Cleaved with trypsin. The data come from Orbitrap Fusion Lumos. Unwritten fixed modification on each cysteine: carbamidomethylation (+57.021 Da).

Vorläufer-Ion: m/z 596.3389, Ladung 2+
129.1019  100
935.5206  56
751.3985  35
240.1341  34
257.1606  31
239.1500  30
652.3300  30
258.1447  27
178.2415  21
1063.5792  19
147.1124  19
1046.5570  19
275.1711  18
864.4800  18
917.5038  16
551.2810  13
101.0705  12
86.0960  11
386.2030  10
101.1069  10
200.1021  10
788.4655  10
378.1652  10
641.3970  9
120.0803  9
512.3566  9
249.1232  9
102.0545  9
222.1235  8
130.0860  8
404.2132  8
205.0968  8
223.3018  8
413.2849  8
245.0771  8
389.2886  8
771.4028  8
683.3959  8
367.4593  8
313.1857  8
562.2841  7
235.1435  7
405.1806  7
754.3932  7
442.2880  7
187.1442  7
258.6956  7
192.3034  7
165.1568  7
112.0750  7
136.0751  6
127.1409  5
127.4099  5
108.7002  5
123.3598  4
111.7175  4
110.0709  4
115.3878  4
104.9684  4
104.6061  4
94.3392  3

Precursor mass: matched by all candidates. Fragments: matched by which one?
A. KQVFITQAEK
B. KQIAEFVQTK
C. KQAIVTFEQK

Choice C, KQAIVTFEQK.

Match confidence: almost certain
Assigned peaks:
- imm(L/I), 86.0960
- imm(Q), 101.0705
- a1, 101.1069
- imm(E), 102.0545
- imm(F), 120.0803
- y1-H2O, 129.1019
- y1-NH3, 130.0860
- y1, 147.1124
- QA internal, 200.1021
- b2-H2O, 239.1500
- b2-NH3, 240.1341
- TF internal, 249.1232
- b2, 257.1606
- y2-NH3, 258.1447
- y2, 275.1711
- QAI internal, 313.1857
- TFE internal, 378.1652
- y3-H2O, 386.2030
- y3, 404.2132
- y4, 551.2810
- b6, 641.3970
- y5, 652.3300
- y6, 751.3985
- b7, 788.4655
- y7, 864.4800
- b8, 917.5038
- y8, 935.5206
- y9-NH3, 1046.5570
- y9, 1063.5792